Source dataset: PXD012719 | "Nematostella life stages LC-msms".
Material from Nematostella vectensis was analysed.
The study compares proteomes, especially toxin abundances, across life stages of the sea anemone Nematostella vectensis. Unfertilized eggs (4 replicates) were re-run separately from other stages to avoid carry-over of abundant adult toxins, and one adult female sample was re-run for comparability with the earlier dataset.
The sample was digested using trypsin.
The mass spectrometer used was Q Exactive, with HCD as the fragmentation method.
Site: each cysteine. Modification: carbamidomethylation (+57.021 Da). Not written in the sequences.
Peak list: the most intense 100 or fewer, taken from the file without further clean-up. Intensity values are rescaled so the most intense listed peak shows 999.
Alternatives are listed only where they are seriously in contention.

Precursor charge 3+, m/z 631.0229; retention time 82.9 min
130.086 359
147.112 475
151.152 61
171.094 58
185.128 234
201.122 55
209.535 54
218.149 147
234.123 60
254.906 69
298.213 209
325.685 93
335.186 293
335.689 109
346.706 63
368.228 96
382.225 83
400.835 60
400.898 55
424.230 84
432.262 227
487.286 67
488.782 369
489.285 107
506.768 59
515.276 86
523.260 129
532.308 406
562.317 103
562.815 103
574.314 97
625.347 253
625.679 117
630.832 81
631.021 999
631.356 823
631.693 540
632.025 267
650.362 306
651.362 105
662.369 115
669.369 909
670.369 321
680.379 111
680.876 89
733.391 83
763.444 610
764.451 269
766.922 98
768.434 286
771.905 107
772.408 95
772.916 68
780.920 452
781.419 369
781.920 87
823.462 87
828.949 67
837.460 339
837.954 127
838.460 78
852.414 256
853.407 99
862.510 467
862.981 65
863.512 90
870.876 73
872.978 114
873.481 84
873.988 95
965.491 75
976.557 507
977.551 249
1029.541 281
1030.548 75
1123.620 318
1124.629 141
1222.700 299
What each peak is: 147.11 y1 +K, 218.15 y2 +A, 532.31 y5 +SNI, 669.37 y6 +H, 335.19 y6^2, 768.43 y7 +V, 1029.54 y9 +NF, 515.28 y9^2, 650.36 b6, 325.69 b6^2, 763.44 b7 +L, 382.23 b7^2, 862.51 b8 +V, 976.56 b9 +N, 488.78 b9^2, 1123.62 b10 +F, 562.32 b10^2, 1222.70 b11 +V, 680.38 b12^2 +H, 780.92 b14^2 +SN, 837.46 b15^2 +I, 872.98 b16^2 +A, 130.09 y1-17, 201.12 y2-17, 506.77 y9-17^2, 771.91 b14-18^2, 828.95 b15-17^2, 625.35 precursor-17^3, 631.02 precursor^3, 185.13 internal IA, 335.69 y6^2+i, 489.29 b9^2+i, 562.82 b10^2+i, 625.68 precursor-17^3+i, 631.36 precursor^3+i, 631.69 precursor^3+2i, 632.03 precursor^3+3i, 651.36 b6+i, 670.37 y6+i, 680.88 b12^2+i, 764.45 b7+i, 772.41 b14-18^2+i, 772.92 b14-18^2+2i, 781.42 b14^2+i, 781.92 b14^2+2i, 863.51 b8+i, 873.48 b16^2+i, 873.99 b16^2+2i, 1030.55 y9+i, 1124.63 b10+i
Best match: APIRPDLVNFVHSNIAK
Conf.: 99%
PTMs: none
Molecular formula: C86H139N25O23
Mass error: -0.4 ppm
Backbone bonds with an ion: 10 of 16
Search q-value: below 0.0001
Protein match: Large ribosomal subunit protein uL4 C-terminal domain-containing protein (NEMVEDRAFT_v1g237610, A7SZ61)
Residues: 28-44
Order taken from the database: A1-D6, S13-N14